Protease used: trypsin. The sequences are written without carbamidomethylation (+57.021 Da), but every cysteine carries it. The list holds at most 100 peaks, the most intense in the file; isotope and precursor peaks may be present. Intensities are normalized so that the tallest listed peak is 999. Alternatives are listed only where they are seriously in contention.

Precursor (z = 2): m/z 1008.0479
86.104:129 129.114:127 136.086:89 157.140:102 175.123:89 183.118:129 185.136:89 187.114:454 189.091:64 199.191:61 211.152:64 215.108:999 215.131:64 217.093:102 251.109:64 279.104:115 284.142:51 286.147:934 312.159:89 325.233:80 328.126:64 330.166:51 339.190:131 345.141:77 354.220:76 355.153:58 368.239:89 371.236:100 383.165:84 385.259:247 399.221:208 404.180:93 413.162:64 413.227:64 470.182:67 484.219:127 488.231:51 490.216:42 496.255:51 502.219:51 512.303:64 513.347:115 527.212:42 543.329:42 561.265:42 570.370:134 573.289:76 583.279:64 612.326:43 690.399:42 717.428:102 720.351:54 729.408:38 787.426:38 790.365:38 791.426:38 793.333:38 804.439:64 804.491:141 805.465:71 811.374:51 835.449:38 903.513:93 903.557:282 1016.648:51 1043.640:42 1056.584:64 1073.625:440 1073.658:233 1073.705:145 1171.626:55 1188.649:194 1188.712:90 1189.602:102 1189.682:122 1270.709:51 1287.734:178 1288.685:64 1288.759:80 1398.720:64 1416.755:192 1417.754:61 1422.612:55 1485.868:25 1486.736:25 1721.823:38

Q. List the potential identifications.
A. DVAILSEVDGIVSFGKPIR
Reliability: 0.99

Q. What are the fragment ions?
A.
  385.259 y3
  513.347 y4
  570.370 y5
  717.428 y6
  903.557 y8
  1073.658 y10
  1188.649 y11
  1287.734 y12
  1416.755 y13
  399.221 b4
  512.303 b5
  787.426 y7-17
  1171.626 y11-17
  1270.709 y12-17
  129.114 imm. R
  1417.754 y13 M+1

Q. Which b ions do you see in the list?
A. b4 and b5.